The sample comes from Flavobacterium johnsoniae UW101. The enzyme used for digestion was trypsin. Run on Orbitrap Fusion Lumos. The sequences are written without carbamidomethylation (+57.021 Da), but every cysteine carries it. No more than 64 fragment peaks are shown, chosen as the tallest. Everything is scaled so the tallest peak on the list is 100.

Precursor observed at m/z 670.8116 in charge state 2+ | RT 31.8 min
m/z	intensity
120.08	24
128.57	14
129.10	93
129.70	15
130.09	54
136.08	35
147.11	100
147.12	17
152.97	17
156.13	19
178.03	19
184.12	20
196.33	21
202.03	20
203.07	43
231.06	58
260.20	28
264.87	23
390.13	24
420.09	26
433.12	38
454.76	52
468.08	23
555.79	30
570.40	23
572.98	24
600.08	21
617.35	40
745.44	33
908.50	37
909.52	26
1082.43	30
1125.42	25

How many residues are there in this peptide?
11 residues in total.

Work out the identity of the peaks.
y1	147.11
y2	260.20
y5	617.35
y6	745.44
y7	908.50
y7++	454.76
y9++	555.79
b2	231.06
b4	433.12
y1-H2O	129.10
y1-NH3	130.09
a2	203.07
Y immonium	136.08

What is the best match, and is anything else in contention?
DDSDYKDELLK [confident, 99%]

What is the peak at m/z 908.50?
Peak at m/z 908.50, assigned y7: the last 7 residues (YKDELLK), charge 1+.

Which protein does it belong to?
DoxX family protein (Fjoh_3499, A5FE57), residues 255 to 265.